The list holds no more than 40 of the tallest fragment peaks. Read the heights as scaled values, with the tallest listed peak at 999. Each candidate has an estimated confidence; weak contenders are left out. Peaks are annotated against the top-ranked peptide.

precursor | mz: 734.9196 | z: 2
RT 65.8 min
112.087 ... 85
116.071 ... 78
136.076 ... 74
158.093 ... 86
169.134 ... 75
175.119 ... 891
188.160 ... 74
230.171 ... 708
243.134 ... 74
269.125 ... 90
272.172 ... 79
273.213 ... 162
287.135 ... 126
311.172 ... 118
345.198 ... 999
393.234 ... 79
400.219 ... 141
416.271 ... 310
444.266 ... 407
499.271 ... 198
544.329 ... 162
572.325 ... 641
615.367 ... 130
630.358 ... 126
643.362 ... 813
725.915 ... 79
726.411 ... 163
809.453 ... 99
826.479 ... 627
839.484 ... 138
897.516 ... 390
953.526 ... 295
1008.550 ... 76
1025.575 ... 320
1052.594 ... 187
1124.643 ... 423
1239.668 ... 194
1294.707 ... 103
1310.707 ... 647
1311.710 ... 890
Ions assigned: imm R-NH3 at 112.09; y(1)-NH3 at 158.09; y(1) at 175.12; tag ion at 230.17; int(LE) at 243.13; y(2)-NH3 at 287.14; int(PVGG) at 311.17; b(1) at 345.20; y(3)-NH3 at 400.22; a(2) at 416.27; b(2) at 444.27; a(3) at 544.33; b(3) at 572.33; a(4) at 615.37; y(6) at 630.36; b(4) at 643.36; precursor-H2O 2+ at 725.92; precursor-NH3 2+ at 726.41; y(8)-NH3 at 809.45; y(8) at 826.48; b(6) at 839.48; y(9) at 897.52; b(8) at 953.53; y(10)-NH3 at 1008.55; y(10) at 1025.58; b(9) at 1052.59; y(11) at 1124.64
Best match: [+229.1629]-DVQAPVGGVLER [99%]
Bond coverage: 8 of 11
Protein: Hemolysin secretion protein-like (Synpcc7942_1904, Q31LY5)
Neutral mass: 1467.825 Da

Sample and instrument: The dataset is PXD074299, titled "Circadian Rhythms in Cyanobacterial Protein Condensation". Material from Synechococcus elongatus PCC 7942 = FACHB-805 was analysed. Sample details: strain: PCC 7942; time: dawn; extract: soluble supernatant fraction. Proteolysis: trypsin. Instrument and fragmentation method: Orbitrap Fusion Lumos, HCD.